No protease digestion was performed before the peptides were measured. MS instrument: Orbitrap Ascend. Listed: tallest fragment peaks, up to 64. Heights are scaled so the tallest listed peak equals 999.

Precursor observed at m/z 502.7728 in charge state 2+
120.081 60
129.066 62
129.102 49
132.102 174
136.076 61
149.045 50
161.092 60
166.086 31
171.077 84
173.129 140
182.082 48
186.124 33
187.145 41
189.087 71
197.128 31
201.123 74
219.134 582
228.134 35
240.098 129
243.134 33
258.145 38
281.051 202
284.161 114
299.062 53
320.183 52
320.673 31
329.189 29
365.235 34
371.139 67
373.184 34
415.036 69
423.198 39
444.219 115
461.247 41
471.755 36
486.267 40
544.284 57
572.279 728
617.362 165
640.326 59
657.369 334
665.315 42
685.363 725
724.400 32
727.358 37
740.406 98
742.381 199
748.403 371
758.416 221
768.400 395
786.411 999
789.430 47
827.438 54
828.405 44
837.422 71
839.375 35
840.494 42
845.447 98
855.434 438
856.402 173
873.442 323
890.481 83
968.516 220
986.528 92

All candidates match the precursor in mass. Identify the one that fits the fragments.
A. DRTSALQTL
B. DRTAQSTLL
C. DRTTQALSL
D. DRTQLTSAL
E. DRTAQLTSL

Select E (DRTAQLTSL). The b and y ion matches total 3 for A, 5 for B, 5 for C, 3 for D and 9 for E.

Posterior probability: 99%
Peak labels: 786.411 b7; 572.279 b5; 685.363 b6; 219.134 y2; 855.434 b8-H2O; 768.400 b7-H2O; 657.369 a6; 873.442 b8; 758.416 a7; 132.102 y1; 444.219 b4; 845.447 a8; 171.077 int. TS-H2O; 201.123 y2-H2O; 189.087 int. TS; 161.092 int. TS-CO; 544.284 a5; 320.183 y3; 373.184 b3